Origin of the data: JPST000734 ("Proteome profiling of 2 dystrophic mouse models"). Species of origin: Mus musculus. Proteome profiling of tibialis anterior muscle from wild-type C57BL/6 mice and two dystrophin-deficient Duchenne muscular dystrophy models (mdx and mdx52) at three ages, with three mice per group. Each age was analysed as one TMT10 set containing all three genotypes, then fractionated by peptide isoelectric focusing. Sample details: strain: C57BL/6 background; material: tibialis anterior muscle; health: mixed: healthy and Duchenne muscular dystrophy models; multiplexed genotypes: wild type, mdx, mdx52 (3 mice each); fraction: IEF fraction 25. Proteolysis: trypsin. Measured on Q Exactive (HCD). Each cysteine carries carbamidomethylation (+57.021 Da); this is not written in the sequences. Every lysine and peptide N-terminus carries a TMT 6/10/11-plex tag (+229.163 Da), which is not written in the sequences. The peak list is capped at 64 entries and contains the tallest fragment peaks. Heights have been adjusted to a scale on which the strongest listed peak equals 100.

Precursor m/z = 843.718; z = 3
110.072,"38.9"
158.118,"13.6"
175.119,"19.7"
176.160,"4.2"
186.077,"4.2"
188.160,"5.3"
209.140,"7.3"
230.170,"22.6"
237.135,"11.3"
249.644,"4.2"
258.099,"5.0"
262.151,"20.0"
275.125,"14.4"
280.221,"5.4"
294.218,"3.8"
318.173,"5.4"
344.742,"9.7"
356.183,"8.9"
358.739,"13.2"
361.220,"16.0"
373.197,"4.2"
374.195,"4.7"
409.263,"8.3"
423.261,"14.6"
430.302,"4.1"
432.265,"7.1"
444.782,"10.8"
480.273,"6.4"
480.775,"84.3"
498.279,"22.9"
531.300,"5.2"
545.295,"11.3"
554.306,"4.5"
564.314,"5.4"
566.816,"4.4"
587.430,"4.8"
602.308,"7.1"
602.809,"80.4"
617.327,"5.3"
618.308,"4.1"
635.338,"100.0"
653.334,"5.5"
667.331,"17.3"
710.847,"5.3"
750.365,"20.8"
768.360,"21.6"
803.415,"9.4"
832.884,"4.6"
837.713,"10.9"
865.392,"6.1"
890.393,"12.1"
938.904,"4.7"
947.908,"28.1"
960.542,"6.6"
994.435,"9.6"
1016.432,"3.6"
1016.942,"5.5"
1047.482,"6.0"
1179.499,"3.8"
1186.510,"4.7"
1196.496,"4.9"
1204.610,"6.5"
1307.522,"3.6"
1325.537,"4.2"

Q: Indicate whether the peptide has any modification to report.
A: None to report.

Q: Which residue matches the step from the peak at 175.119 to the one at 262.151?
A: The gap equals 87.032 and corresponds to serine (S), which has a residue mass of 87.032.

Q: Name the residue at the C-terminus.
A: Arginine, written R.

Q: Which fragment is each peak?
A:
- y1+, 175.119
- y2+, 262.151
- y3+, 361.220
- y4+, 498.279
- y4++, 249.644
- y5+, 635.338
- y5++, 318.173
- y6+, 750.365
- y7+, 865.392
- y8+, 994.435
- y10+, 1196.496
- y11+, 1325.537
- b1+, 587.430
- b1++, 294.218
- b2++, 358.739
- b3++, 423.261
- b4+, 960.542
- b4++, 480.775
- b5++, 545.295
- b6+, 1204.610
- b6++, 602.809
- b7++, 667.331
- b8++, 710.847
- b9++, 768.360
- b10++, 832.884
- b11++, 890.393
- b12++, 947.908
- b13++, 1016.432
- y4-H2O+, 480.273
- y5-H2O+, 617.327
- y5-NH3+, 618.308
- y11-H2O+, 1307.522
- b12-H2O++, 938.904
- parent-H2O+++, 837.713
- internal HV-CO, 209.140
- internal HV, 237.135
- internal HH, 275.125
- internal HHV, 374.195
- immonium H, 110.072
- cleaved tag, 230.170
- b13++ 13C, 1016.942

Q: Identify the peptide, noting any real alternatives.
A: KEEDEDESDEDDHHVSR
Confidence: 99%

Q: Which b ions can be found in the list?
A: b1, b2, b3, b4, b5, b6, b7, b8, b9, b10, b11, b12 and b13.

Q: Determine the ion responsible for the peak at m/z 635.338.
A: The signal at m/z 635.338 corresponds to y5+, namely the last 5 residues (HHVSR), charge 1+.